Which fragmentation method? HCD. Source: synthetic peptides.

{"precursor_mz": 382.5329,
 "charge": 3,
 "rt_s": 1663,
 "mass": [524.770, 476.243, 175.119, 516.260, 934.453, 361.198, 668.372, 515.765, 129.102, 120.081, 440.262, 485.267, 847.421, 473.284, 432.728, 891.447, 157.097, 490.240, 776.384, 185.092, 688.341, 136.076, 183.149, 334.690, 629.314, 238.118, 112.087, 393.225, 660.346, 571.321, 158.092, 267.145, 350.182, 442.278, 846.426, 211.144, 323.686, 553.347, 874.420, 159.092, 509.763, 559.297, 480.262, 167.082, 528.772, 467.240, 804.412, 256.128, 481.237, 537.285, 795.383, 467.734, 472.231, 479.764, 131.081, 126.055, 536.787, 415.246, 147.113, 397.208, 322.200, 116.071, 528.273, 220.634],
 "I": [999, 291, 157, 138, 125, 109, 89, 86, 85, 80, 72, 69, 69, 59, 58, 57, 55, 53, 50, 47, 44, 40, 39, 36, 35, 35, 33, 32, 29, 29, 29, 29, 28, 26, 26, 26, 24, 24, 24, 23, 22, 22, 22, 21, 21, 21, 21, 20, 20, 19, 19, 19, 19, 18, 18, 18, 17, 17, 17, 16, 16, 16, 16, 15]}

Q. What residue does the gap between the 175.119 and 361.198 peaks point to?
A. Observed 186.079, residue mass 186.079, matched to tryptophan (W).

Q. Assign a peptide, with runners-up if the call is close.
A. PPSAFREWR
Confidence: 99%
Other contenders: none

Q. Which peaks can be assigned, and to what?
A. 112.087 = R-17 immonium | 120.081 = F immonium | 157.097 = internal PS-28 | 158.092 = y1-17 | 159.092 = W immonium | 167.082 = internal PS-18 | 175.119 = y1 | 185.092 = internal PS | 238.118 = internal PSA-18 | 256.128 = internal PSA | 350.182 = y8^3 | 361.198 = y2 | 397.208 = y5^2 | 432.728 = y6^2 | 467.240 = y7-18^2 | 467.734 = y7-17^2 | 472.231 = y3-18 | 476.243 = y7^2 | 490.240 = y3 | 515.765 = y8-18^2 | 516.260 = y8-17^2 | 524.770 = y8^2 | 559.297 = internal PSAFR | 629.314 = y4-17 | 688.341 = internal PSAFRE | 776.384 = y5-17 | 847.421 = y6-17 | 934.453 = y7-17